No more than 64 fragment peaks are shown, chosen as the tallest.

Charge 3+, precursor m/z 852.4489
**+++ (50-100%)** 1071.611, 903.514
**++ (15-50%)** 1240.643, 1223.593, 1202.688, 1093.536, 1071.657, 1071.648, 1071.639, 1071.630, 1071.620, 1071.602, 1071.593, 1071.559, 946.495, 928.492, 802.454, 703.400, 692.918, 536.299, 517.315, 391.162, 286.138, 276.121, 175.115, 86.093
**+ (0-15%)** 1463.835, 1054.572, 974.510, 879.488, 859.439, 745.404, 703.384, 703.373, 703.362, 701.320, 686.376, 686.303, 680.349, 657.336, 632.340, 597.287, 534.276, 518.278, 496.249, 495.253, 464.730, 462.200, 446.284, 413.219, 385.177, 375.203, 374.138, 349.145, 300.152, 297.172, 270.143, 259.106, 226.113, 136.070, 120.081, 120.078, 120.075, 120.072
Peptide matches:
- FQDAVLANSFFIMPATVADATAVR | 90%
Modifications: none; Theoretical neutral mass: 2554.2890 Da; Precursor mass error: +14.0 ppm; Intensity explained: 27%; Protein: E3 ubiquitin-protein ligase UBR4 (UBR4, Q5T4S7); Taxon: Homo sapiens
Fragment matches:
y5: 517.315
y6: 632.340
y7: 703.373
y8: 802.454
y10: 974.510
y11: 1071.593
y11²⁺: 536.299
b3: 391.162
b4: 462.200
b7: 745.404
b8: 859.439
b10: 1093.536
y11-NH3: 1054.572
b2-NH3: 259.106
b3-NH3: 374.138
b6-NH3: 657.336
b11-NH3: 1223.593
imm. F: 120.081

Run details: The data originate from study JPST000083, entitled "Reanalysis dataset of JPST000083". The sample material stems from Homo sapiens. Sample conditions: strain: 414C2 induced pluripotent stem cell line; material: cells. Peptides were produced with trypsin as the protease. Mass spectrometer used: TripleTOF 5600.